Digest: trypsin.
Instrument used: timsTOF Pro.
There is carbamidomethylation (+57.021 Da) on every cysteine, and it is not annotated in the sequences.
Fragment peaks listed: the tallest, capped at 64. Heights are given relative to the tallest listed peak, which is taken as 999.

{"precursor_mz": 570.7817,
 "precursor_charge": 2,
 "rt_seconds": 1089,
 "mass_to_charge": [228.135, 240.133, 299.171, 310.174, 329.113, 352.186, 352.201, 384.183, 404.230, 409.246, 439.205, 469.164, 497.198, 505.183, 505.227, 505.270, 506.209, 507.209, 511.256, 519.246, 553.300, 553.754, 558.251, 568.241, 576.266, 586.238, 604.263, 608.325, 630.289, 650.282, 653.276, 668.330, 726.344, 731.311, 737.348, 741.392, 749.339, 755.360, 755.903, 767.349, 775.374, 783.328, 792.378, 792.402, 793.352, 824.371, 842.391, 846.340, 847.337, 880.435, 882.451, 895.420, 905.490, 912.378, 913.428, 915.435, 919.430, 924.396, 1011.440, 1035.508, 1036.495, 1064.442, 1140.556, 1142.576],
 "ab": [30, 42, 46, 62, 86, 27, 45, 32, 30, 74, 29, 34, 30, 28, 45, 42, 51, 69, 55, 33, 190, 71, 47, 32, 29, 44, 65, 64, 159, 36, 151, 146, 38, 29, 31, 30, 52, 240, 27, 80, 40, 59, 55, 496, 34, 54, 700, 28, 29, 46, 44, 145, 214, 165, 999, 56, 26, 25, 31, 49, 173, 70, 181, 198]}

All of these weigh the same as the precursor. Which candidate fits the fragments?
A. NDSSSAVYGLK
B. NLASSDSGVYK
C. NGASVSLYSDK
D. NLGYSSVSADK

NLASSDSGVYK, labeled B. Count the b and y ions that match: 0 for A, 9 for B, 1 for C and 2 for D.

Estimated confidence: 0.99
Peak annotations: b2 228.135, b3 299.171, y2 310.174, y3 409.246, y5 553.300, y6 668.330, y7-H2O 737.348, y7 755.360, y8 842.391, y9-H2O 895.420, y9 913.428, prec 1140.556